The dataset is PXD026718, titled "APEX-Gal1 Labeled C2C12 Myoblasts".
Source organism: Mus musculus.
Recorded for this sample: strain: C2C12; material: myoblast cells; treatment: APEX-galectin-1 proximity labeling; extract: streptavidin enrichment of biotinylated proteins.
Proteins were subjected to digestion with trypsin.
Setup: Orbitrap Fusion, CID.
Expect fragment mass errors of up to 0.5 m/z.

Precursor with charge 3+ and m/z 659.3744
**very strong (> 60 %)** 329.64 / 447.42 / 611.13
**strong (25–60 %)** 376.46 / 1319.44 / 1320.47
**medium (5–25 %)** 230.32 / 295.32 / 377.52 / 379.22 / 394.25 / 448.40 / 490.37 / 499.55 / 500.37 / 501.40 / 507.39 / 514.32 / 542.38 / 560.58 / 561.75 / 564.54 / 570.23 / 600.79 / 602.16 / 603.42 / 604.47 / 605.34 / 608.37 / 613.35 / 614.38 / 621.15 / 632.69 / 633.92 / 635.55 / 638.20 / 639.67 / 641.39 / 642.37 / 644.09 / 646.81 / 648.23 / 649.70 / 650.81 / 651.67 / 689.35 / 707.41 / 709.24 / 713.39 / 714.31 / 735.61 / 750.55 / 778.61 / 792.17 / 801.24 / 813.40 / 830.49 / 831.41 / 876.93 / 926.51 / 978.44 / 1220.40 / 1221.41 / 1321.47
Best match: M[+15.9949]FVLTVAAENQVPLAK[+229.1629] - near certain
Elemental formula: C87[13C]4H151N20[15N]O25S
Calculated mass: 1975.1015 Da
Error: -0.1 ppm
Intensity explained: 52%
Bond coverage: 13 of 15
From protein: Cadherin-2 (Cdh2, P15116)
Protein positions: 457-472
Measured neutral mass: 1975.101 Da
Peak annotations:
| m/z | ion |
|---|---|
| 376.46 | y1 |
| 447.42 | y2 |
| 560.58 | y3 |
| 329.64 | y4^2 |
| 564.54 | y8^2 |
| 635.55 | y10^2 |
| 735.61 | y12^2 |
| 295.32 | b2 |
| 394.25 | b3 |
| 507.39 | b4 |
| 608.37 | b5 |
| 707.41 | b6 |
| 778.61 | b7 |
| 978.44 | b9 |
| 611.13 | b11^2 |
| 709.24 | b13^2 |
| 801.24 | b15^2 |
| 602.16 | b11-18^2 |
| 651.67 | b12-18^2 |
| 750.55 | a7 |
| 377.52 | y1 13C |
| 448.40 | y2 13C |
| 561.75 | y3 13C |